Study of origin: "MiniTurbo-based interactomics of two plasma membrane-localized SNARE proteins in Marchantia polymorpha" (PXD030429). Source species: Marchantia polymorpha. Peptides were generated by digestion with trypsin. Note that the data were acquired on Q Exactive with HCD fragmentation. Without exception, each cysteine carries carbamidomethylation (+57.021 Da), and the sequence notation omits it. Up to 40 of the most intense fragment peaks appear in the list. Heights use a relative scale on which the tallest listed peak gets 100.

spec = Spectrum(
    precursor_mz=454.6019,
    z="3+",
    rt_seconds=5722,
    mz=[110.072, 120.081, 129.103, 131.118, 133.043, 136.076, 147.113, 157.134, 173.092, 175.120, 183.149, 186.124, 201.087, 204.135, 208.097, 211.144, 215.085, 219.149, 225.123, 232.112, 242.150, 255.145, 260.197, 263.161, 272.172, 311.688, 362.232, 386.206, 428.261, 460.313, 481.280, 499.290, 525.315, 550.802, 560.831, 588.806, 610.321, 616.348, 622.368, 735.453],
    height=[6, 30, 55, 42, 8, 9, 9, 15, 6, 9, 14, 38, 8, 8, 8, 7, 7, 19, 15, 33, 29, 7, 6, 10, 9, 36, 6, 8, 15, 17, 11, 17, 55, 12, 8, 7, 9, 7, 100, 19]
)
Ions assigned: 173.092 -> int(AE-CO), 175.120 -> y1, 183.149 -> int(LP-CO), 186.124 -> y3(2+), 201.087 -> int(AE), 211.144 -> int(LP), 225.123 -> b2-NH3, 242.150 -> b2, 255.145 -> y2-NH3, 263.161 -> y5(2+), 272.172 -> y2, 311.688 -> y6(2+), 386.206 -> int(AEGK), 428.261 -> y4, 525.315 -> y5, 560.831 -> y11(2+), 610.321 -> b6-NH3, 616.348 -> y12-NH3(2+), 622.368 -> y6, 735.453 -> y7
Rank 1: LQAEGKLPPGVPR, 0.99
Mods: none; Calculated monoisotopic mass: 1360.7827 Da; Precursor mass error: +0.9 ppm; Cleavages seen: 8 of 12; Observed mass: 1360.784 Da; Stretches of unproven order: L1-Q2, A3-K6